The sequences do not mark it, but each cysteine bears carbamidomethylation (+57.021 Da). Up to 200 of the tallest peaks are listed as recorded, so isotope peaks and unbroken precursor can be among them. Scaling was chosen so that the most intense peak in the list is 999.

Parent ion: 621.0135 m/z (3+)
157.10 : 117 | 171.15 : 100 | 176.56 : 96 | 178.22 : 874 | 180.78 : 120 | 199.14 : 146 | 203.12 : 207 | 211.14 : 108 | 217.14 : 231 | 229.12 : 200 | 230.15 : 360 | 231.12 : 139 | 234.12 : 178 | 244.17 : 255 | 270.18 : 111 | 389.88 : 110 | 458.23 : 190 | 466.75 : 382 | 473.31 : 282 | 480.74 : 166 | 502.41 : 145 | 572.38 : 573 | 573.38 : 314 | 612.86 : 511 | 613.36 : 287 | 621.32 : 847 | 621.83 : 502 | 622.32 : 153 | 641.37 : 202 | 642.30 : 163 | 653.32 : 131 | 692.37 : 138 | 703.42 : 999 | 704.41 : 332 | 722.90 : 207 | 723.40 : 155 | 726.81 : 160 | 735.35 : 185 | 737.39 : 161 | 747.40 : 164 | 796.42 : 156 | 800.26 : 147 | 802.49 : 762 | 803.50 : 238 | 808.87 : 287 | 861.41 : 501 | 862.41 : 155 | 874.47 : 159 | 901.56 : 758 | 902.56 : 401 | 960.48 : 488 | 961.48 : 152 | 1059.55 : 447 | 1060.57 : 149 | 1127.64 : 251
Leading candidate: IDEK[GG]NFVVVMVTKPK
Estimated confidence: confident
Molecular formula: C84H141N21O24S
Calculated mass: 1860.0179 Da
Matched intensity: 50%
Bonds covered: 9 of 14
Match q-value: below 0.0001
Source protein: UV excision repair protein RAD23 homolog B (RAD23B, P54727)
Position in protein: 64-78
Stretches of unproven order: E3-F6, T12-K13, P14-K15
What each peak is: 171.15 [internal VV-CO] | 199.14 [internal VV] | 203.12 [internal VM-CO] | 229.12 [b2] | 230.15 [internal TK] | 231.12 [internal VM] | 244.17 [y2] | 473.31 [y4] | 480.74 [b7²⁺] | 572.38 [y5] | 573.38 [y5 M+1] | 703.42 [y6] | 802.49 [y7] | 803.50 [y7 M+1] | 861.41 [b6] | 862.41 [b6 M+1] | 874.47 [y14²⁺] | 901.56 [y8] | 902.56 [y8 M+1] | 960.48 [b7] | 961.48 [b7 M+1] | 1059.55 [b8]

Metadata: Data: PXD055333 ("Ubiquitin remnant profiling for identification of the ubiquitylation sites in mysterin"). The sample comes from Homo sapiens. Conditions of this sample: strain: HEK293T; material: cells; extract: K-ε-GG ubiquitin remnant peptide enrichment. Enzyme: trypsin. MS/MS on Orbitrap Fusion Lumos, fragmentation by HCD.